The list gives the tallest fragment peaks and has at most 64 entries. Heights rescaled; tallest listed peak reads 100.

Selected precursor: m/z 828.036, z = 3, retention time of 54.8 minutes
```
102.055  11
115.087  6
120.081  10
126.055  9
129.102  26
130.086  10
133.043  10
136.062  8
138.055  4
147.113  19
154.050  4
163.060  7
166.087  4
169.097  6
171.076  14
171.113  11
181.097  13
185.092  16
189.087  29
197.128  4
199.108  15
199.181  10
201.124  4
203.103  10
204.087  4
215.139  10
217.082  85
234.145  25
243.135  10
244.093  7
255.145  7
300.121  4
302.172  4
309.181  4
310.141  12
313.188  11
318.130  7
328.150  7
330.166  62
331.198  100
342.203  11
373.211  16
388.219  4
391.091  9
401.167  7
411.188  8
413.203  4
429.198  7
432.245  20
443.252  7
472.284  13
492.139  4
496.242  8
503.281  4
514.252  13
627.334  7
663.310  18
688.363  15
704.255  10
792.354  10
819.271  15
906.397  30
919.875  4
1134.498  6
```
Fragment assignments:
y1 +K 147.113
y2 +S 234.145
y3 +P 331.198
y4 +T 432.245
y5 +A 503.281
y6 +C[+57.0215] 663.310
y7 +E 792.354
y8 +N 906.397
y10 +DI 1134.498
b2 +SE 217.082
b3 +I 330.166
b4 +I 443.252
y1-H2O 129.102
y1-NH3 130.086
y3-H2O 313.188
b6-H2O 627.334
a2 189.087
a3 302.172
internal TP-CO 171.113
internal TP-H2O 181.097
internal PS 185.092
internal IT-H2O 197.128
internal TP 199.108
internal TT 203.103
internal IT 215.139
internal EI 243.135
internal NE 244.093
internal PTE-H2O 310.141
internal PTE 328.150
internal C[+57.0215]DD 391.091
internal TPTE 429.198
internal TC[+57.0215]DD 492.139
internal PTETC[+57.0215]D 704.255
E immonium 102.055
C(cam) immonium 133.043
Assignment: SEIITTPTETC[+57.0215]DDINEC[+57.0215]ATPSK [almost certain, 99%]
Calculated monoisotopic mass: 2481.0887 Da
Matched intensity: 74%
Backbone bonds with an ion: 12 of 21
From protein: Adhesion G protein-coupled receptor E5 (ADGRE5, P48960)
Residues: 52-73

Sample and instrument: This sample is of Homo sapiens origin. The sample: material: primary macrophages; treatment: uninfected; time: 6 h; extract: phosphopeptide enrichment (iron affinity); method: Q Exactive positive DDA top10 HCD, 110 min gradient. The spectra were recorded with HCD fragmentation.